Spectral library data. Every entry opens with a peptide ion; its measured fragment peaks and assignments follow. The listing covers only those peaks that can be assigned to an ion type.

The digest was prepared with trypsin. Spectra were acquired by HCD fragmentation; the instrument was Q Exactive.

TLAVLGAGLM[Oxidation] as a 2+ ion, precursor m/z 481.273
102.055 / 31 "y1-CH4SO"
143.118 / 153 "int AV-CO"
166.054 / 999 "y1"
171.114 / 59 "int AV"
186.088 / 29 "int GAG"
187.145 / 832 "a2"
197.129 / 55 "b2-H2O"
215.139 / 378 "b2"
279.138 / 156 "y2"
286.177 / 385 "b3"
299.173 / 130 "int LGAG"
336.159 / 139 "y3"
341.221 / 36 "int AVLG"
367.232 / 41 "b4-H2O"
385.247 / 48 "b4"
464.220 / 66 "y5"
577.297 / 107 "y6"
665.399 / 31 "b8-H2O"
Assignment confidence: firm, 99%

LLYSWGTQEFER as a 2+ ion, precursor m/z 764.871
101.071 / 201 "imm. Q"
120.081 / 255 "imm. F"
136.076 / 773 "imm. Y"
159.092 / 247 "imm. W"
175.119 / 280 "y1"
199.181 / 711 "a2"
223.108 / 107 "int YS-CO"
227.176 / 651 "b2"
230.114 / 174 "int TQ"
251.103 / 106 "int YS"
274.119 / 81 "int SW"
390.240 / 75 "b3"
451.232 / 103 "y3"
477.270 / 72 "b4"
526.747 / 100 "y8 2+"
580.274 / 107 "y4"
708.334 / 116 "y5"
809.377 / 225 "y6"
848.394 / 82 "y7-H2O"
866.401 / 999 "y7"
1052.483 / 542 "y8"
1121.512 / 67 "y9-H2O"
1139.513 / 814 "y9"
1302.581 / 581 "y10"
Assignment confidence: firm, 99%

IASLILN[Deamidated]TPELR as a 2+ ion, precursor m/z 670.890
175.119 / 263 "y1"
185.129 / 220 "b2"
254.150 / 245 "b3-H2O"
272.161 / 262 "b3"
367.235 / 247 "b4-H2O"
385.246 / 218 "b4"
614.351 / 329 "y11 2+"
615.349 / 365 "y5"
730.373 / 505 "y6"
843.457 / 999 "y7"
956.541 / 354 "y8"
Assignment confidence: firm, 99%

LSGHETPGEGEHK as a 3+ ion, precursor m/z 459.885
102.055 / 167 "imm. E"
110.072 / 704 "imm. H"
129.103 / 929 "y1-H2O"
130.087 / 375 "y1-NH3"
147.113 / 999 "y1"
173.129 / 179 "a2"
201.123 / 112 "b2"
264.109 / 94 "int SGH-H2O"
282.121 / 216 "int SGH"
284.172 / 277 "y2"
324.132 / 140 "int GHE"
368.171 / 118 "y7-H2O 2+"
377.178 / 344 "y7 2+"
395.208 / 103 "b4"
411.162 / 246 "int SGHE"
425.179 / 88 "int GHET"
470.243 / 236 "y4"
524.249 / 102 "b5"
560.756 / 154 "y10 2+"
581.270 / 118 "y5-H2O"
589.265 / 139 "y11 2+"
599.280 / 132 "y5"
607.274 / 162 "b6-H2O"
623.778 / 194 "y12-H2O 2+"
625.295 / 246 "b6"
632.784 / 314 "y12 2+"
638.295 / 102 "y6-H2O"
656.299 / 396 "y6"
735.343 / 133 "y7-H2O"
753.353 / 544 "y7"
854.405 / 180 "y8"
965.440 / 93 "b10"
983.447 / 136 "y9"
Assignment confidence: firm, 99%